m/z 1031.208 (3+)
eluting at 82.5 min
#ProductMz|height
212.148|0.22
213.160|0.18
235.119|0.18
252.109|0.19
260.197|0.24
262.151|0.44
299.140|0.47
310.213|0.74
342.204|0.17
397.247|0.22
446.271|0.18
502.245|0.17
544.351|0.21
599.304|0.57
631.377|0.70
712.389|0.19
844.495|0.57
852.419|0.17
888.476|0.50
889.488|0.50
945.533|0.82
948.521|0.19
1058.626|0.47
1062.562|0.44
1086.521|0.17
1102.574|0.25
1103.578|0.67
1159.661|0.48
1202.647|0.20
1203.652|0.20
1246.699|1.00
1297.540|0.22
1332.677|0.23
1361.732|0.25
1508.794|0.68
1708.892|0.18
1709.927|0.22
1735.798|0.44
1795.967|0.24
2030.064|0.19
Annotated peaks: 213.160: internal IV, 235.119: internal PH, 252.109: internal HN, 260.197: y2, 310.213: b3, 397.247: b4, 544.351: y5, 599.304: b6, 631.377: y6, 712.389: b7, 844.495: y8, 889.488: y17-H2O^2+, 945.533: y9, 948.521: b9, 1058.626: y10, 1062.562: b10, 1159.661: y11, 1246.699: y12, 1361.732: y13, 1508.794: y14, 1708.892: y16, 1795.967: y17, 2030.064: y19
Candidate: PIVSSDIVHNPHSSIFDSTLTNVSGNLIK (near certain)
Mods: none | Intensity explained: 66% | Bond coverage: 18 of 28 | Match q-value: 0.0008 | Protein: Type I glyceraldehyde-3-phosphate dehydrogenase (gap, A0ACD4B9X8) | Position in protein: 282-310 | Measured neutral mass: 3090.602 Da | Cleavage: one end was not made by the enzyme

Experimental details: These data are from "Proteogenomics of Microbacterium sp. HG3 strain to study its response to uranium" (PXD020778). Sampled organism(s): Microbacterium sp. Sample details: strain: HG3. Enzymatic digestion was performed using trypsin. Spectrometer: Q Exactive HF.